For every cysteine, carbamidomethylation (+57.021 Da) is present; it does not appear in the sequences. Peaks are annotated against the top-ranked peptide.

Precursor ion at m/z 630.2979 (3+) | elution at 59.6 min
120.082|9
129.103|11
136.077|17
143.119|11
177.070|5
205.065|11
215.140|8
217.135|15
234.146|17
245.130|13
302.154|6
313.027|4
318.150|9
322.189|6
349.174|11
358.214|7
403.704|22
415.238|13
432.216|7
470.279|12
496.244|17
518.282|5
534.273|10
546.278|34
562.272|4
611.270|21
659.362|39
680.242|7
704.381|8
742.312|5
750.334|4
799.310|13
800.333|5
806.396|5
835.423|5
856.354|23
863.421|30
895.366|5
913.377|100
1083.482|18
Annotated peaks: imm(F) = 120.08; y1-H2O+ = 129.10; int. M(ox)G-CO = 177.07; int. M(ox)G = 205.07; a2+ = 217.14; y2+ = 234.15; b2+ = 245.13; int. LGM = 302.15; int. IM(ox)G = 318.15; y3+ = 349.17; b3+ = 358.21; b4+ = 415.24; y4+ = 496.24; a5+ = 518.28; b5+ = 546.28; y5+ = 611.27; b6+ = 659.36; y6+ = 742.31; b7+ = 806.40; a8+ = 835.42; y8+ = 856.35; b8+ = 863.42; y9-H2O+ = 895.37; y9+ = 913.38; y11+ = 1083.48
Suggested sequence: PFLGMIM(ox)GLGGGMDFDSK (0.98)
Modified residues: oxidation on M7 | Theoretical neutral mass: 1887.8569 Da | Precursor error: +7.9 ppm | Intensity explained: 76% | Bond coverage: 14 of 17 | Protein match: NAD-dependent protein deacetylase sirtuin-2 (SIRT2, Q8IXJ6) | Protein positions: 295-312 | Observed mass: 1887.872 Da | Order not shown by the fragments: P1-F2, S17-K18

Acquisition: Sample origin: Homo sapiens. The data were collected using HCD fragmentation.